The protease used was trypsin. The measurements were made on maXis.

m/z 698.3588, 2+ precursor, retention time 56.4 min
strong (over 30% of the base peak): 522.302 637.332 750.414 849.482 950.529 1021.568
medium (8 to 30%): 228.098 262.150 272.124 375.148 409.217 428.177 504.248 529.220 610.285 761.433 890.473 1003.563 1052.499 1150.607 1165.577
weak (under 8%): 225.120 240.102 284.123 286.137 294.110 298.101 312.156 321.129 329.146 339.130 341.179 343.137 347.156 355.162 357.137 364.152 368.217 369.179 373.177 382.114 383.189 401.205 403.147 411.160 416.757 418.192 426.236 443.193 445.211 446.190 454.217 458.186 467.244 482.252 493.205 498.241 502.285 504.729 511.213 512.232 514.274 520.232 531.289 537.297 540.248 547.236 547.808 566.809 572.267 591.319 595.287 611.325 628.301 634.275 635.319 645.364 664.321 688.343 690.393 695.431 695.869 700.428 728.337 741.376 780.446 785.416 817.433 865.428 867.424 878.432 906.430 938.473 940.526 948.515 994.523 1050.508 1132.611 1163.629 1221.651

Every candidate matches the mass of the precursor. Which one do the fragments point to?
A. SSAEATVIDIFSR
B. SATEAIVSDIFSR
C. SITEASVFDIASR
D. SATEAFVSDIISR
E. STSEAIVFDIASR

Answer: A (SSAEATVIDIFSR). b and y ions matched: 14 for A, 4 for B, 2 for C, 1 for D and 2 for E.

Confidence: confident, 99%
Marked peaks:
262.150 → y2+ +SR
409.217 → y3+ +F
522.302 → y4+ +I
637.332 → y5+ +D
750.414 → y6+ +I
849.482 → y7+ +V
950.529 → y8+ +T
1021.568 → y9+ +A
1150.607 → y10+ +E
1221.651 → y11+ +A
611.325 → y11++
375.148 → b4+
446.190 → b5+ +A
547.236 → b6+ +T
1003.563 → y9-H2O+
502.285 → y9-H2O++
1132.611 → y10-H2O+
566.809 → y10-H2O++
228.098 → b3-H2O+
357.137 → b4-H2O+
428.177 → b5-H2O+
529.220 → b6-H2O+
628.301 → b7-H2O+
741.376 → b8-H2O+
347.156 → a4+
418.192 → a5+
272.124 → int AEA
401.205 → int EATV